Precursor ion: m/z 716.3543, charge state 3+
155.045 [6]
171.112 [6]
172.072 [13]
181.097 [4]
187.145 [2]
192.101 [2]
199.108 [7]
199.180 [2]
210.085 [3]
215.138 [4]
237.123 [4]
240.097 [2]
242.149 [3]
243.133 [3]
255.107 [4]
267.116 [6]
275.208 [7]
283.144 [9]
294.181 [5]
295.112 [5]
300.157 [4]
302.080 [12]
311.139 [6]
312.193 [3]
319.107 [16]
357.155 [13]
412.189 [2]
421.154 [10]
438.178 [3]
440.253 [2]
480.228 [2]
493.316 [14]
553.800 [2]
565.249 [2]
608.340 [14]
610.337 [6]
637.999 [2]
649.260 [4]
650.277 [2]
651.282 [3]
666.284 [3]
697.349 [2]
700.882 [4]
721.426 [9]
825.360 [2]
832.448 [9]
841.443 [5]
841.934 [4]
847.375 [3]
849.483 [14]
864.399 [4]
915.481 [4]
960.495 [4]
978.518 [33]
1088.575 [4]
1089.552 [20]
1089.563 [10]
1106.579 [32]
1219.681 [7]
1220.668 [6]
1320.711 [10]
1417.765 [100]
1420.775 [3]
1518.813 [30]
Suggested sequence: GNM[+15.9949]FYTPTIQEQIDAFKK - confident
Molecular formula: C97H147N23O30S
Calculated monoisotopic mass: 2146.0405 Da
Precursor mass error: +0.3 ppm
Matched intensity: 80%
Backbone bonds with an ion: 15 of 17
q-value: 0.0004
Source protein: Zinc protease (SAMN05444388_1068, A0A1M5PRW3)
Location: 656-673
Organism: Flavobacterium johnsoniae
Stretches of unproven order: A15-F16
Explained peaks: 275.208: y2+ | 493.316: y4+ | 608.340: y5+ | 721.426: y6+ | 849.483: y7+ | 978.518: y8+ | 1106.579: y9+ | 553.800: y9++ | 1219.681: y10+ | 610.337: y10++ | 1320.711: y11+ | 1417.765: y12+ | 1518.813: y13+ | 841.443: y14++ | 697.349: y17+++ | 172.072: b2+ | 319.107: b3+ | 832.448: y7-NH3+ | 1088.575: y9-H2O+ | 1089.563: y9-NH3+ | 700.882: y12-NH3++ | 155.045: b2-NH3+ | 255.107: b3-CH4SO+ | 302.080: b3-NH3+ | 666.284: b6-CH4SO+ | 171.112: internal TP-CO | 181.097: internal TP-H2O | 187.145: internal TI-CO | 199.108: internal TP | 215.138: internal TI | 242.149: internal IQ | 267.116: internal M[+15.9949]F-CO | 283.144: internal FY-CO | 294.181: internal PTI-H2O | 295.112: internal M[+15.9949]F | 300.157: internal TPT | 311.139: internal FY | 312.193: internal PTI | 412.189: internal FYT | 440.253: internal PTIQ

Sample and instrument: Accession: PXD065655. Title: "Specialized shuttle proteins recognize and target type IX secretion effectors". The material is from Flavobacterium johnsoniae. Recorded for this sample: strain: CJ1827 (streptomycin-resistant derivative of ATCC 17061); material: cell lysate; medium: Casitone Yeast Extract (CYE); extract: anti-GFP co-immunoprecipitation after DSSO cross-linking. The digesting enzyme was trypsin. Acquisition was done on Q Exactive Plus. Fragments with a clear isotope pattern were recalculated as singly charged ions.